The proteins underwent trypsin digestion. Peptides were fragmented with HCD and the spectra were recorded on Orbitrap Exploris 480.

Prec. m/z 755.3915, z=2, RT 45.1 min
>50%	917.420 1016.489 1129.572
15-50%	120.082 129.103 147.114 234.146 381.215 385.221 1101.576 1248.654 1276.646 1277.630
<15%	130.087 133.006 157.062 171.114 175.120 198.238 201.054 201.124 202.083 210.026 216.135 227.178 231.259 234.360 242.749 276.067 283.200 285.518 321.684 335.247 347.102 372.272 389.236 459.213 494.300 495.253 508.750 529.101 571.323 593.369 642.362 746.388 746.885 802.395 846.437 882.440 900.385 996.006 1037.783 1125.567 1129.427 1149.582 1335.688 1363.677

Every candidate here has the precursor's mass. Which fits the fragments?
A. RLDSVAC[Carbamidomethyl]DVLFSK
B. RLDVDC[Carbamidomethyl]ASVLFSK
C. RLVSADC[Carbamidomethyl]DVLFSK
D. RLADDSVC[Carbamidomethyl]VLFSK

A fits best. Count of matched b and y ions: 18 for A, 14 for B, 15 for C and 12 for D.

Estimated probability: 99%
Marked peaks:
  120.08 immonium F
  129.10 y1-H2O
  130.09 y1-NH3
  147.11 y1
  171.11 internal VA
  216.14 y2-H2O
  234.15 y2
  276.07 internal C[Carbamidomethyl]D
  321.68 b6++
  347.10 internal AC[Carbamidomethyl]D
  381.22 y3
  385.22 b3
  459.21 b8++
  494.30 y4
  508.75 b9++
  571.32 b5
  593.37 y5
  642.36 b6
  746.39 prec-H2O++
  746.89 prec-NH3++
  802.40 b7
  900.39 b8-NH3
  917.42 b8
  1016.49 b9
  1101.58 a10
  1125.57 y10
  1129.57 b10
  1248.65 a11
  1276.65 b11
  1335.69 a12
  1363.68 b12